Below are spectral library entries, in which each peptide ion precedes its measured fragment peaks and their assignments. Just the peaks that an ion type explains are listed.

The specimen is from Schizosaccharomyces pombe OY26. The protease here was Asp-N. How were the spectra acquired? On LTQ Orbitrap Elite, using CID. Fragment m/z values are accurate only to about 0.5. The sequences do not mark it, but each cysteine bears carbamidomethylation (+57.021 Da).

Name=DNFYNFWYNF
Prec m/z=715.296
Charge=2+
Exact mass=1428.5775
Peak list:
263.14; 48 "y_2-NH3"
280.21; 140 "y_2"
377.15; 114 "b_3"
443.17; 180 "y_3"
540.26; 112 "b_4"
612.15; 85 "y_4-NH3"
629.20; 999 "y_4"
630.38; 110 "y_4 isotope"
637.15; 98 "b_5-NH3"
654.23; 275 "b_5"
773.35; 35 "a_6"
776.27; 564 "y_5"
777.24; 177 "y_5 isotope"
784.22; 315 "b_6-NH3"
785.37; 87 "b_6-NH3 isotope"
801.20; 819 "b_6"
802.40; 202 "b_6 isotope"
872.42; 28 "y_6-H2O"
890.34; 260 "y_6"
970.28; 300 "b_7-NH3"
987.28; 389 "b_7"
1053.53; 36 "y_7"
1133.36; 112 "b_8-NH3"
1150.54; 164 "b_8"
1247.43; 53 "b_9-NH3"
1264.41; 149 "b_9"
1265.30; 107 "b_9 isotope"
END
Confidence in the match: 0.99

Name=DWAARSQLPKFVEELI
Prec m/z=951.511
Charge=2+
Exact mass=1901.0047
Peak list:
600.31; 86 "b_5"
669.42; 48 "b_6-H2O"
787.41; 48 "a_7"
815.42; 350 "b_7"
816.39; 156 "b_7 isotope"
829.67; 115 "b_14 2+"
900.51; 999 "a_8"
910.63; 66 "b_8-H2O"
911.51; 128 "b_8-NH3"
928.52; 147 "b_8"
974.64; 198 "y_8"
975.77; 74 "y_8 isotope"
1025.67; 53 "b_9"
1153.63; 231 "b_10"
1154.72; 97 "b_10 isotope"
1300.75; 68 "b_11"
1301.83; 42 "b_11 isotope"
1399.83; 71 "b_12"
1400.96; 45 "b_12 isotope"
END
Confidence in the match: 0.99